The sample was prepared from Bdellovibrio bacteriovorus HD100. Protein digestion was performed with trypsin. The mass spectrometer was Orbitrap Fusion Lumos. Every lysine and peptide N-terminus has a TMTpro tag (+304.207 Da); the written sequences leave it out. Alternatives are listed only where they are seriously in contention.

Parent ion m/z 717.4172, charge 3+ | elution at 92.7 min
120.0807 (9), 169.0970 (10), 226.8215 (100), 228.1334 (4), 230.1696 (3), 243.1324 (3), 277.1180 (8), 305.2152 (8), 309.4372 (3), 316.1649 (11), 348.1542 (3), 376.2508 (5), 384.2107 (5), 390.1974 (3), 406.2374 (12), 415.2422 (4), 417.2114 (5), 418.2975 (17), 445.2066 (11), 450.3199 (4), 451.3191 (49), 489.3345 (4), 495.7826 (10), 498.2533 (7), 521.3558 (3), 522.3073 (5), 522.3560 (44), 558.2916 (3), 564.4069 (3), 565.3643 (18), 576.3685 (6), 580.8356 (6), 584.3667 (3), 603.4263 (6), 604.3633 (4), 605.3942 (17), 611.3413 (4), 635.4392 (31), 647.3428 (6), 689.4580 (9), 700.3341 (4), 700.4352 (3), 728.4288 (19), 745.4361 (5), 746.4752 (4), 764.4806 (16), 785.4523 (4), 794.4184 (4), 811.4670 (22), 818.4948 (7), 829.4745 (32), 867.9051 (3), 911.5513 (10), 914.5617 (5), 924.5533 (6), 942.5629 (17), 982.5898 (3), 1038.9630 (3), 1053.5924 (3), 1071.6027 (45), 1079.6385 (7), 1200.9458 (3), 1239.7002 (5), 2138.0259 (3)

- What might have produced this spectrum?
  1. LFYTLEPAFELAK (99%)

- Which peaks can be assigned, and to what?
  120.0807 immonium F | 169.0970 int PA | 243.1324 int LE | 277.1180 int FE | 305.2152 intact tag | 316.1649 int PAF | 348.1542 int AFE | 418.2975 b1 | 445.2066 int EPAF | 451.3191 y1 | 522.3560 y2 | 558.2916 int PAFEL | 565.3643 b2 | 635.4392 y3 | 700.4352 a3 | 728.4288 b3 | 746.4752 y4-H2O | 764.4806 y4 | 811.4670 b4-H2O | 829.4745 b4 | 911.5513 y5 | 914.5617 a5 | 924.5533 b5-H2O | 942.5629 b5 | 982.5898 y6 | 1053.5924 b6-H2O | 1071.6027 b6 | 1079.6385 y7 | 1239.7002 b8

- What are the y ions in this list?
  y1, y2, y3, y4, y5, y6 and y7.

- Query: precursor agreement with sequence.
  We calculate m/z 717.4180, so the error is -1.0 ppm.

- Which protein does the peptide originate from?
  Uncharacterized protein (Bd1829, Q6MM19), residues 80 to 92.

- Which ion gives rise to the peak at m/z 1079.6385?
  m/z 1079.6385 is due to y7, that is, the last 7 residues (PAFELAK), charge 1+.